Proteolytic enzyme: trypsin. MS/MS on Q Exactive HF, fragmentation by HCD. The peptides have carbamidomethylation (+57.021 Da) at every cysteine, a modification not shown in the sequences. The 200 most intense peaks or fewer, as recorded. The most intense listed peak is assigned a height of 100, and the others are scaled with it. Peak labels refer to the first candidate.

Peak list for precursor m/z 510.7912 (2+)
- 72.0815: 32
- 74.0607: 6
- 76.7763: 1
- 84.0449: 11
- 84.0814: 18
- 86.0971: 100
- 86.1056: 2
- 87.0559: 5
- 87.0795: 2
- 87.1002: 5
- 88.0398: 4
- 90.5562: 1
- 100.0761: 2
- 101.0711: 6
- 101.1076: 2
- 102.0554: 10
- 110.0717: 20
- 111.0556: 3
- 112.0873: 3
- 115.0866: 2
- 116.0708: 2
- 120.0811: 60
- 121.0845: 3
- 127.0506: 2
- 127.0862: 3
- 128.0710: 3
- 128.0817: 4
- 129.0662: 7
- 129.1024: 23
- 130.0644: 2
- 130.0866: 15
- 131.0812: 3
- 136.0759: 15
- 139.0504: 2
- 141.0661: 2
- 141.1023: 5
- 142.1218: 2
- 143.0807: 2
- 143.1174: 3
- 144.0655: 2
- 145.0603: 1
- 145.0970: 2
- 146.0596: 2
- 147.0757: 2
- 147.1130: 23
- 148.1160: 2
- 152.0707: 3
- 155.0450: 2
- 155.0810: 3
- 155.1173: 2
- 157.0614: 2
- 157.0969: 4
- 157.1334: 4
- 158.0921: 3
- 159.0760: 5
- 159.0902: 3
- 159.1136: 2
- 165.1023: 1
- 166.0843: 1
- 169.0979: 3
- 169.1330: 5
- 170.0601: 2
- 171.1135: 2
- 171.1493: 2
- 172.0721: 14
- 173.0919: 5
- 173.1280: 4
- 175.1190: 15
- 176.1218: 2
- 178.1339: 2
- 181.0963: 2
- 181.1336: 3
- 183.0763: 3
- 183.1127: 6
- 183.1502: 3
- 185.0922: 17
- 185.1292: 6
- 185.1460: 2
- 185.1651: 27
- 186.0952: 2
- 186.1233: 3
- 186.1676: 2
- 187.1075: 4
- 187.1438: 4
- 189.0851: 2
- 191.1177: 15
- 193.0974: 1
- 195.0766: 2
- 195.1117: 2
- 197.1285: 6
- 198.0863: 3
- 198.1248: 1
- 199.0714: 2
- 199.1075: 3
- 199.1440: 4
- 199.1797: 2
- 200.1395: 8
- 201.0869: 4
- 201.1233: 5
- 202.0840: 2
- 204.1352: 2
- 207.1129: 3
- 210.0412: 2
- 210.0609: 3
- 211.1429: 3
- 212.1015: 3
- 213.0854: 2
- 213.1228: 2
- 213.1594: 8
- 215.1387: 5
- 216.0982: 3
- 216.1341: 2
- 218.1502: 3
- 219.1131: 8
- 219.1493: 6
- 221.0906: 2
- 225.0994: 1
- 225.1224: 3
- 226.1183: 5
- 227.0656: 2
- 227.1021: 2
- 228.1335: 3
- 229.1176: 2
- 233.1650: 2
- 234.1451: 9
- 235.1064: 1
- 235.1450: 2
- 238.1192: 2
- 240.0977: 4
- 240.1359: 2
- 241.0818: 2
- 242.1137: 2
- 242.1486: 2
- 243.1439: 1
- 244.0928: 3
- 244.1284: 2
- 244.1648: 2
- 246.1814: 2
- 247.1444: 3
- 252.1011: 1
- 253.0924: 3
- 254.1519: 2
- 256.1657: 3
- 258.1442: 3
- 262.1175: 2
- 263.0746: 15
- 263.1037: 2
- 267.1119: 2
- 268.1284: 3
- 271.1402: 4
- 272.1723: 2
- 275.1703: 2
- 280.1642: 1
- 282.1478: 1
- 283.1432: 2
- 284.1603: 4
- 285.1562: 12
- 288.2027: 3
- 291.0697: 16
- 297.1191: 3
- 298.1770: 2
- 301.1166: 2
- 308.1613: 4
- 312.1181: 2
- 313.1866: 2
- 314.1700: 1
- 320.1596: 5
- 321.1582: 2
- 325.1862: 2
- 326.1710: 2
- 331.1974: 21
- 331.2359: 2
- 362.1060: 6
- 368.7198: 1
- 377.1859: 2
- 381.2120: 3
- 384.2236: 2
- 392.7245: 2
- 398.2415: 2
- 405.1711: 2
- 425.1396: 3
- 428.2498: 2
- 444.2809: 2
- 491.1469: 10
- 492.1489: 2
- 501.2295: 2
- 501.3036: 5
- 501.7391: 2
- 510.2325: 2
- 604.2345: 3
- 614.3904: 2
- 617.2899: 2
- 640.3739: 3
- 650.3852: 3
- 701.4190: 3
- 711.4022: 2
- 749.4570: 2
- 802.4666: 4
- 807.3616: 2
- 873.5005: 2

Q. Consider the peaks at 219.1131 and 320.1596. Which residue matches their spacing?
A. Difference 101.0465, in line with threonine (T) (residue mass 101.0477).

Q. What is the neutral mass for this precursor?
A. Computed: 1019.568 Da. Method: (m/z − 1.00728) × 2.

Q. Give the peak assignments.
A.
147.1130 y1 +K
234.1451 y2 +S
331.1974 y3 +P
444.2809 y4 +L
501.3036 y5 +G
614.3904 y6 +L
701.4190 y7 +S
802.4666 y8 +T
873.5005 y9 +A
219.1131 b2 +FA
320.1596 b3 +T
129.1024 y1-H2O
130.0866 y1-NH3
216.1341 y2-H2O
313.1866 y3-H2O
314.1700 y3-NH3
242.1486 y5-H2O(2+)
428.2498 y9-H2O(2+)
191.1177 a2
240.1359 int(SLG-H2O)
258.1442 int(SLG)
280.1642 int(LPS-H2O)
298.1770 int(LPS)
74.0607 immonium T
84.0814 immonium K-NH3
86.0971 immonium L/I
101.1076 immonium K
120.0811 immonium F
121.0845 immonium F 13C
148.1160 y1 13C

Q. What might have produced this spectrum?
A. FATSLGLPSK (prob. 99%)

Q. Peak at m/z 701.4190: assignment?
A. Identity of m/z 701.4190: y7 - the last 7 residues (SLGLPSK), charge 1+.

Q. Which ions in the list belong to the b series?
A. b2 and b3.

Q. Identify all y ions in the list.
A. y1, y2, y3, y4, y5, y6, y7, y8 and y9.